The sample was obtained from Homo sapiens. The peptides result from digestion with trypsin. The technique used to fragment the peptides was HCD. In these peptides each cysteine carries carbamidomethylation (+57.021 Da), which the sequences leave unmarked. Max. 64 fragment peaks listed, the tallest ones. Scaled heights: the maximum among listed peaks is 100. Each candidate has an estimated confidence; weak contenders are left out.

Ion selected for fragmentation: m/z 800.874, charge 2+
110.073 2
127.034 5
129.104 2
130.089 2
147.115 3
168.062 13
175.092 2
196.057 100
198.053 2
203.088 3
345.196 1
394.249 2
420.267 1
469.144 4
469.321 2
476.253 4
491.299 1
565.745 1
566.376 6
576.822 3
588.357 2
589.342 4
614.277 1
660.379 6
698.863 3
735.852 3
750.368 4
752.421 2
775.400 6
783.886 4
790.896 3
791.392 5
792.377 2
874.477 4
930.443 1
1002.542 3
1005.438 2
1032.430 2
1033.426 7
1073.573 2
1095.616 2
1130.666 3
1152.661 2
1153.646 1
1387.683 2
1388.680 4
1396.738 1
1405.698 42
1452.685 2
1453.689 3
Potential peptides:
1. HGTCAAQVDALNSQK isolated at M+1, fairly confident, 90%
Modified residues: only the fixed ones; Elemental formula: C64H106N22O24S; Calculated mass: 1598.7471 Da; Explained intensity: 31%; From protein: Ribonuclease T2 (RNASET2, O00584); Protein positions: 118-132; Taxon: Homo sapiens; Precursor neutral mass: 1599.733 Da (M+1 peak); Residues the ladder does not order: H1-G2, T3-A5, N12-Q14
What each peak is:
  110.073 H immonium
  129.104 y1-H2O
  130.089 y1-NH3
  147.115 y1
  476.253 y4
  589.342 y5
  660.379 y6
  775.400 y7
  791.392 parent-H2O^2
  874.477 y8
  1002.542 y9
  1073.573 y10
  1387.683 y13-H2O
  1388.680 y13-NH3
  1405.698 y13